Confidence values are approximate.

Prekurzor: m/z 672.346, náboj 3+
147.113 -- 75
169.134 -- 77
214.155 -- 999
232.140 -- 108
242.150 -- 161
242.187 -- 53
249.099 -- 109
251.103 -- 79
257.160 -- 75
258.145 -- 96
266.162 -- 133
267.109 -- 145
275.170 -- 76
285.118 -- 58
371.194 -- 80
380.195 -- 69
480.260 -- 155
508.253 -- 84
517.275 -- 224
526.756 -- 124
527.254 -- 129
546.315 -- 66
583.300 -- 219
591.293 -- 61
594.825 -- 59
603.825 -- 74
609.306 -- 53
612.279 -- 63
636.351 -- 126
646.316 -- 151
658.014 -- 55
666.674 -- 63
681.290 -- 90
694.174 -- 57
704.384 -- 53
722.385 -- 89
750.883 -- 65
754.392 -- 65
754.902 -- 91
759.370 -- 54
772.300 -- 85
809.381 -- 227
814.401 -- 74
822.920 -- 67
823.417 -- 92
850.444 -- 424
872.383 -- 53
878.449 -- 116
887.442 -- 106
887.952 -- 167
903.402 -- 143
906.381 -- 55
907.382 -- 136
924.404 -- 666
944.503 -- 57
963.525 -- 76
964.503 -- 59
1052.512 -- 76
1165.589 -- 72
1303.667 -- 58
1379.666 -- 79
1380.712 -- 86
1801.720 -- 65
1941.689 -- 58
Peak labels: y1 147.113, a2 214.155, b2 242.150, internal LK 242.187, internal EH-H2O 249.099, y2-H2O 257.160, y2-NH3 258.145, internal HK 266.162, internal EH 267.109, y2 275.170, b3 371.194, internal LEH 380.195, a4 480.260, b4 508.253, y4 517.275, y8(2+) 526.756, y8(2+) M+1 527.254, b9(2+) 546.315, y9(2+) 583.300, b10-H2O(2+) 594.825, b10(2+) 603.825, b5 636.351, y5 646.316, parent-NH3(3+) 666.674, y12(2+) 754.392, y6 809.381, y13-NH3(2+) 814.401, y13(2+) 822.920, y13(2+) M+1 823.417, b7 850.444, y14-H2O(2+) 878.449, y14(2+) 887.442, y14(2+) M+1 887.952, y7-H2O 906.381, y7-NH3 907.382, y7 924.404, b8 963.525, y8 1052.512, y9 1165.589, y11 1379.666
Candidate: [+57.0215]-ALEHKVDLKDYENQQK [medium, 75%]; anything else [very low, 25%]

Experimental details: The sample was taken from Sus scrofa domesticus. Porcine hearts decellularized and processed to ECM hydrogel; bottom-up proteomics digestion; LC-MS/MS on Q Exactive HF. Sample details: material: decellularized heart extracellular matrix hydrogel. Proteins were cut into peptides with trypsin. Run on Q Exactive HF, fragmented with HCD.